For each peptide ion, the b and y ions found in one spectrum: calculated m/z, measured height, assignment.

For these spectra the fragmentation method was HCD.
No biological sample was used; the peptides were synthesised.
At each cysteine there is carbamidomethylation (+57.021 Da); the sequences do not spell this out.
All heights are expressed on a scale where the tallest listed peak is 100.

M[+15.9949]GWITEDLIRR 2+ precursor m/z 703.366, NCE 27
175.119:77% (y1)
391.143:63% (b3)
504.228:19% (b4)
557.388:100% (y4)
601.338:17% (y9(2+))
672.415:21% (y5)
849.345:38% (b7)
902.505:24% (y7)
962.429:12% (b8)
1015.589:15% (y8)
1231.614:36% (b10)

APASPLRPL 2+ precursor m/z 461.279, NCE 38
132.102:2% (y1)
169.097:62% (b2)
229.155:11% (y2)
240.134:10% (b3)
298.200:10% (y5(2+))
327.166:4% (b4)
341.716:1% (y6(2+))
385.256:7% (y3)
425.761:4% (y8(2+))
498.340:11% (y4)
595.393:78% (y5)
682.425:74% (y6)
693.404:1% (b7)
753.462:100% (y7)
850.515:10% (y8)

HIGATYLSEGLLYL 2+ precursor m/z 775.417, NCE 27
132.102:3% (y1)
251.150:4% (b2)
295.165:90% (y2)
378.706:2% (b7(2+))
379.209:3% (b4)
408.249:8% (y3)
422.222:2% (b8(2+))
480.257:3% (b5)
486.743:3% (b9(2+))
515.254:47% (b10(2+))
521.333:1% (y4)
571.796:35% (b11(2+))
628.338:18% (b12(2+))
643.320:6% (b6)
709.869:5% (b13(2+))
756.404:22% (b7)
843.436:6% (b8)
972.479:10% (b9)
1029.500:56% (b10)
1142.584:88% (b11)
1255.668:100% (b12)
1418.731:4% (b13)

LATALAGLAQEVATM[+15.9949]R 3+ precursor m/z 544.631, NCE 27
175.119:9% (y1)
185.128:32% (b2)
212.105:6% (y3(2+))
247.623:8% (y4(2+))
286.176:18% (b3)
297.157:9% (y5(2+))
322.154:9% (y2)
357.213:15% (b4)
423.202:34% (y3)
425.708:10% (y7(2+))
470.297:13% (b5)
494.239:99% (y4)
541.334:10% (b6)
581.798:14% (y11(2+))
593.308:100% (y5)
598.356:36% (b7)
638.340:10% (y12(2+))
711.440:19% (b8)
722.350:60% (y6)
850.409:31% (y7)
921.446:13% (y8)
1039.578:17% (b11)
1091.551:11% (y10)

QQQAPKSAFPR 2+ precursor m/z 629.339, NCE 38
175.119:52% (y1)
257.124:12% (b2)
385.183:8% (b3)
577.309:27% (y5)
802.457:100% (y7)
873.494:33% (y8)
1001.553:34% (y9)

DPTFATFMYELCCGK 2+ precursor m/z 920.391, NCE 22
147.113:1% (y1)
204.134:8% (y2)
213.087:4% (b2)
314.135:23% (b3)
364.165:14% (y3)
461.203:22% (b4)
524.196:32% (y4)
532.240:57% (b5)
633.288:39% (b6)
637.280:20% (y5)
763.827:6% (y12(2+))
766.322:27% (y6)
780.356:22% (b7)
814.351:10% (y13(2+))
862.878:9% (y14(2+))
911.397:100% (b8)
929.386:59% (y7)
1060.426:54% (y8)
1074.460:14% (b9)
1203.503:13% (b10)
1207.495:48% (y9)
1308.542:56% (y10)
1316.587:10% (b11)
1379.579:55% (y11)
1476.617:4% (b12)
1526.648:12% (y12)
1627.695:2% (y13)

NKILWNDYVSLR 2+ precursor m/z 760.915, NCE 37
175.119:34% (y1)
243.145:68% (b2)
288.203:6% (y2)
356.229:67% (b3)
375.235:13% (y3)
469.313:12% (b4)
474.303:8% (y4)
583.304:1% (y9(2+))
637.367:78% (y5)
655.393:2% (b5)
703.893:1% (y11(2+))
752.394:17% (y6)
866.437:37% (y7)
1052.516:69% (y8)
1165.600:100% (y9)
1278.684:46% (y10)

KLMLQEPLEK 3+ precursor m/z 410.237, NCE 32
147.113:36% (y1)
242.186:12% (b2)
243.650:30% (y4(2+))
276.155:45% (y2)
373.227:35% (b3)
389.239:31% (y3)
486.292:100% (y4)
486.311:100% (b4)
614.369:10% (b5)
615.335:8% (y5)
743.393:4% (y6)
743.412:4% (b6)

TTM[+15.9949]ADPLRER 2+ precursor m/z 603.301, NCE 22
175.119:14% (y1)
335.703:79% (y5(2+))
350.138:3% (b3)
393.217:3% (y6(2+))
421.175:2% (b4)
428.735:2% (y7(2+))
502.253:4% (y8(2+))
536.202:70% (b5)
552.777:2% (y9(2+))
670.399:100% (y5)
1031.483:10% (b9)

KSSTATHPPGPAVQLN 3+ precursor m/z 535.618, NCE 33
133.061:100% (y1)
216.134:5% (b2)
246.145:33% (y2)
303.166:1% (b3)
357.182:4% (b7(2+))
374.203:1% (y3)
404.214:1% (b4)
405.709:1% (b8(2+))
475.251:2% (b5)
482.746:21% (b10(2+))
531.272:5% (b11(2+))
566.791:95% (b12(2+))
576.299:2% (b6)
616.325:61% (b13(2+))
680.354:48% (b14(2+))
713.358:21% (b7)
736.896:4% (b15(2+))
810.410:2% (b8)
964.485:2% (b10)
1132.575:2% (b12)
1231.643:5% (b13)